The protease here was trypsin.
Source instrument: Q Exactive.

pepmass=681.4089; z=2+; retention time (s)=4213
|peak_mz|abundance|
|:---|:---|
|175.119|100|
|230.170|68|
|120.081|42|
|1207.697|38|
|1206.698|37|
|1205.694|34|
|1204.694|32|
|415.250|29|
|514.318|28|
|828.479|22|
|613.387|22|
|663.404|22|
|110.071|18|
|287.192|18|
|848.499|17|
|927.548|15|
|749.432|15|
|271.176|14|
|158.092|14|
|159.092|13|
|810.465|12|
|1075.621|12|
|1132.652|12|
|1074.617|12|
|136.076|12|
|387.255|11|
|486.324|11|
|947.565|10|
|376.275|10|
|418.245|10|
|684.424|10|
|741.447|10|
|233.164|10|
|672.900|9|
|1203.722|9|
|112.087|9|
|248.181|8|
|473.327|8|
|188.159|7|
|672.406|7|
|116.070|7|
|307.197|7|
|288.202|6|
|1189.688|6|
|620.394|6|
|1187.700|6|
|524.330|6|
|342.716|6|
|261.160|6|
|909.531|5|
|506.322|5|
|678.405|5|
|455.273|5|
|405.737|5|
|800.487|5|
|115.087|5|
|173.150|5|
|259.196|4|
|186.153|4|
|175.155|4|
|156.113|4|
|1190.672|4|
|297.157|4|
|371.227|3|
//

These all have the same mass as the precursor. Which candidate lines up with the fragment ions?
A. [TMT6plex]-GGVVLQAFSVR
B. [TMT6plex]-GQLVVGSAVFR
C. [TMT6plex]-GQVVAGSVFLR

Answer: C, [TMT6plex]-GQVVAGSVFLR.

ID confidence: very strong
Labelled peaks: 175.119 -> y1, 230.170 -> intact tag, 120.081 -> imm F, 415.250 -> b2, 514.318 -> b3, 828.479 -> b7, 613.387 -> b4, 287.192 -> b1, 848.499 -> y8, 927.548 -> b8, 749.432 -> y7, 271.176 -> y2-17, 158.092 -> y1-17, 810.465 -> b7-18, 1075.621 -> y10, 1074.617 -> b9, 387.255 -> a2, 486.324 -> a3, 947.565 -> y9, 418.245 -> y3-17, 684.424 -> b5, 741.447 -> b6, 233.164 -> int(FL-28), 672.900 -> p-17^2, 112.087 -> imm R-17, 672.406 -> p-18^2, 288.202 -> y2, 1187.700 -> b10, 261.160 -> int(FL), 909.531 -> b8-18, 800.487 -> a7, 259.196 -> a1